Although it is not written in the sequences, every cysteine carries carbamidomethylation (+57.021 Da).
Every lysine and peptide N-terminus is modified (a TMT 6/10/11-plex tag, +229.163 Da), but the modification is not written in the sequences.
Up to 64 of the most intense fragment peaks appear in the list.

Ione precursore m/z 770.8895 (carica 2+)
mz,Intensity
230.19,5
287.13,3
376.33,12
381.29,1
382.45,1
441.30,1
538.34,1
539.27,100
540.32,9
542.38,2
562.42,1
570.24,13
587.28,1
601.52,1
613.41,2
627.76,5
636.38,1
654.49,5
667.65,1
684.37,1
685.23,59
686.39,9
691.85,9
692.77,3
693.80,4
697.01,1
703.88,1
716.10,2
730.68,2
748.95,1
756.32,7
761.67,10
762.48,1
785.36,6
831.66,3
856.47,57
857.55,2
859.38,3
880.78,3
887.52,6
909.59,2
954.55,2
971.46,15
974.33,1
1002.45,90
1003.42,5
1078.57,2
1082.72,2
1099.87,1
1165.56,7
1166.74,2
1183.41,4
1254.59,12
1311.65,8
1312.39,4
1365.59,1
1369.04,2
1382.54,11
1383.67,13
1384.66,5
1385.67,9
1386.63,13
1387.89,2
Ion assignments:
y1	376.33
y2	539.27
y3	654.49
y4	785.36
y5	856.47
y6	971.46
y9	1254.59
y9(2+)	627.76
b1	287.13
b4	570.24
b5	685.23
b6	756.32
b7	887.52
b8	1002.45
b9	1165.56
y6-17	954.55
a7	859.38
parent-18(2+)	761.67
y2 13C	540.32
b5 13C	686.39
y5 13C	857.55
b8 13C	1003.42
b9 13C	1166.74
Top hit: GPGEDAMDYK 99%
Modifications: only the fixed ones; Chemical formula: C61[13C]8H107N13[15N]2O22S; Calculated monoisotopic mass: 1539.7645 Da; Precursor mass error: -0.0 ppm; Intensity explained: 77%; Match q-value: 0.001; Protein match: RAC-beta serine/threonine-protein kinase (Akt2, Q60823); Order not fixed by the main ion series: P2-E4

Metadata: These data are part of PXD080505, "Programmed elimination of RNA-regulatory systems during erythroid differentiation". The study's record names Homo sapiens and Mus musculus. Conditions of this sample: material: sorted blood reticulocytes; method: TMT multiplexed, SPS-MS3 with FAIMS; fraction: BPRP fraction 07. Proteins were subjected to digestion with trypsin. The data were collected using CID fragmentation. MS2 resolution: low (0.5 m/z tolerance).